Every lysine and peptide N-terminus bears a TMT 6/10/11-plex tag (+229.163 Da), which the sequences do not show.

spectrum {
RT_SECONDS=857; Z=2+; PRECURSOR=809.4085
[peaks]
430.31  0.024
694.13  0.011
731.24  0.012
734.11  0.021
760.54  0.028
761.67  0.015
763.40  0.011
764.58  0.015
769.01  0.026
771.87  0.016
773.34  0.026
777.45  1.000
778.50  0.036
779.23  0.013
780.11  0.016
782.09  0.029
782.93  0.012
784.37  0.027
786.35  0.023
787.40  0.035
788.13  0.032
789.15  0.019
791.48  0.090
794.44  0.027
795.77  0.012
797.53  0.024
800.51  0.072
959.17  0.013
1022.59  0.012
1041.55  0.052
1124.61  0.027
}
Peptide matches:
1. AEM[+15.9949]PGNLQHYGR (highly likely)
PTMs: oxidation on M3 | Monoisotopic mass: 1616.7932 Da | Precursor error: +5.7 ppm | Explained intensity: 10% | Bonds covered: 3 of 11 | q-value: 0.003 | From protein: Vacuolar fusion protein CCZ1 homolog (CCZ1, P86791) | Residues: 270-281 | Species: Homo sapiens | Residues the ladder does not order: A1-E2, P4-N6, L7-R12
What each peak is:
mz,ion
773.34,y6
1041.55,y9
430.31,b2
800.51,prec-H2O²⁺

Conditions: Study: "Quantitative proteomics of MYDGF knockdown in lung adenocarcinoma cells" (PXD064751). The sample was prepared from Homo sapiens. Proteolytic enzyme: trypsin. Measured on Orbitrap Fusion Lumos (CID). Fragment masses are of low resolution, good to about 0.5 m/z.